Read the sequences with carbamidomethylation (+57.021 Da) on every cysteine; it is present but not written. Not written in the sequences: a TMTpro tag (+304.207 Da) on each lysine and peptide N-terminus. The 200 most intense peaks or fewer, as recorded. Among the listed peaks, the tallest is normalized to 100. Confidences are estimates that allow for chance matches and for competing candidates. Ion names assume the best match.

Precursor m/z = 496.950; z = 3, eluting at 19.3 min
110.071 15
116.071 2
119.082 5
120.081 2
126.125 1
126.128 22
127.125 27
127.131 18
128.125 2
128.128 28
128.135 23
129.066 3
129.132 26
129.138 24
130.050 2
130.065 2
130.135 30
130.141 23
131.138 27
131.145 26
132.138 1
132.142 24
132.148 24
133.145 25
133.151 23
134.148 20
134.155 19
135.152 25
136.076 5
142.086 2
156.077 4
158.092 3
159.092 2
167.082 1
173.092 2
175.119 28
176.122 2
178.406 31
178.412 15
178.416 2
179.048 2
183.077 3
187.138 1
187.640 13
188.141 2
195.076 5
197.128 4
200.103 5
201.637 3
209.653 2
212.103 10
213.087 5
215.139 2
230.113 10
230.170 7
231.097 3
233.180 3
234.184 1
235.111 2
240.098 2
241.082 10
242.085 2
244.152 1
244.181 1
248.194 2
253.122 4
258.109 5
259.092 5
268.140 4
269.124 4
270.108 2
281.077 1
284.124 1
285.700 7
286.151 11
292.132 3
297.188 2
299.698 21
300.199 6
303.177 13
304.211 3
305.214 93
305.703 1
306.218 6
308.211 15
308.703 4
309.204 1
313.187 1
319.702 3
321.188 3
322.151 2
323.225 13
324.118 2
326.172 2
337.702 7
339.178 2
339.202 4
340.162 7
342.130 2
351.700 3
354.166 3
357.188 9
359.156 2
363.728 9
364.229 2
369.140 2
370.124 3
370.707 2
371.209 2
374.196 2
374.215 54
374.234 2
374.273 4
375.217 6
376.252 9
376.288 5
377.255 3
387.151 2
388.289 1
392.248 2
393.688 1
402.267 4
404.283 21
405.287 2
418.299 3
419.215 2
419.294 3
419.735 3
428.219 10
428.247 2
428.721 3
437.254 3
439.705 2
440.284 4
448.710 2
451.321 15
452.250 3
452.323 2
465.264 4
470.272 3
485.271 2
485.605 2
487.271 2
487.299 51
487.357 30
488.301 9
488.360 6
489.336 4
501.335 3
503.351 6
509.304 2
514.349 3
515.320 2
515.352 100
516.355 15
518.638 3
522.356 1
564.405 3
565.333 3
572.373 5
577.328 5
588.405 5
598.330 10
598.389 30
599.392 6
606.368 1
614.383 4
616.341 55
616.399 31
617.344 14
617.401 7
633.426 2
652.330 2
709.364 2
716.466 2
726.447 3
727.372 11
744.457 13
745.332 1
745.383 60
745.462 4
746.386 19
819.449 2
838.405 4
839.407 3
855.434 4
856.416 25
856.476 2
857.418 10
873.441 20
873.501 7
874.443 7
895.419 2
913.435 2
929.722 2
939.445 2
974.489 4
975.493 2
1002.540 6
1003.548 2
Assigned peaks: 175.119 -> y1, 303.177 -> y2, 374.215 -> y3, 487.299 -> y4, 244.152 -> y4++, 616.341 -> y5, 745.383 -> y6, 873.441 -> y7, 974.489 -> y8, 402.267 -> b1, 515.352 -> b2, 616.399 -> b3, 744.457 -> b4, 873.501 -> b5, 1002.540 -> b6, 158.092 -> y1-NH3, 286.151 -> y2-NH3, 357.188 -> y3-NH3, 470.272 -> y4-NH3, 598.330 -> y5-H2O, 727.372 -> y6-H2O, 855.434 -> y7-H2O, 856.416 -> y7-NH3, 428.219 -> y7-H2O++, 598.389 -> b3-H2O, 726.447 -> b4-H2O, 856.476 -> b5-NH3, 374.273 -> a1, 487.357 -> a2, 588.405 -> a3, 716.466 -> a4, 197.128 -> LT-H2O internal, 200.103 -> AQ internal, 212.103 -> TQ-H2O internal, 215.139 -> LT internal, 230.113 -> TQ internal, 231.097 -> EE-CO internal, 240.098 -> QE-H2O internal, 241.082 -> EE-H2O internal, 258.109 -> QE internal, 259.092 -> EE internal, 313.187 -> IAQ internal, 359.156 -> TQE internal, 369.140 -> QEE-H2O internal, 387.151 -> QEE internal, 305.214 -> whole tag, 126.125 -> reporter, 126.128 -> reporter, 127.125 -> reporter, 127.131 -> reporter, 128.125 -> reporter, 128.128 -> reporter, 128.135 -> reporter, 129.132 -> reporter, 129.138 -> reporter, 130.135 -> reporter, 130.141 -> reporter, 131.138 -> reporter, 131.145 -> reporter, 132.138 -> reporter, 132.142 -> reporter, 132.148 -> reporter, 133.145 -> reporter, 133.151 -> reporter, 134.148 -> reporter, 134.155 -> reporter, 135.152 -> reporter, 176.122 -> y1 M+1, 242.085 -> EE-H2O internal M+1, 306.218 -> whole tag M+1, 375.217 -> y3 M+1, 428.721 -> y7-H2O++ M+1, 488.301 -> y4 M+1, 488.360 -> a2 M+1, 516.355 -> b2 M+1, 599.392 -> b3-H2O M+1, 617.344 -> y5 M+1, 617.401 -> b3 M+1, 745.462 -> b4 M+1, 746.386 -> y6 M+1, 857.418 -> y7-NH3 M+1, 874.443 -> y7 M+1, 975.493 -> y8 M+1, 1003.548 -> b6 M+1
Interpretation: PLTQEEIAQR
Estimated confidence: near certain
PTMs: only the fixed ones
Elemental formula: C58[13C]7H110N16[15N]2O21
Share of listed intensity explained: 74%
Cleavages seen: 9 of 9
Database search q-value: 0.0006
Protein: Elongation factor-like GTPase 1 (EFL1, Q7Z2Z2)
Position in protein: 432-441
Organism: Homo sapiens
Precursor neutral mass: 1487.828 Da

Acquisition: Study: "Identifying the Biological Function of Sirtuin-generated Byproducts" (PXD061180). In terms of species, the sample is from Homo sapiens. Experimental condition: strain: HCT116; material: cell lysate; extract: soluble fraction after 48-58 °C heat gradient; multiplexed treatments: water control, O-acetyl-ADP-ribose, ADP-ribose, nicotinamide, NAD, AMP (1 mM each). The proteins underwent trypsin digestion. The instrument in this experiment was Orbitrap Fusion Lumos; ions were fragmented by HCD.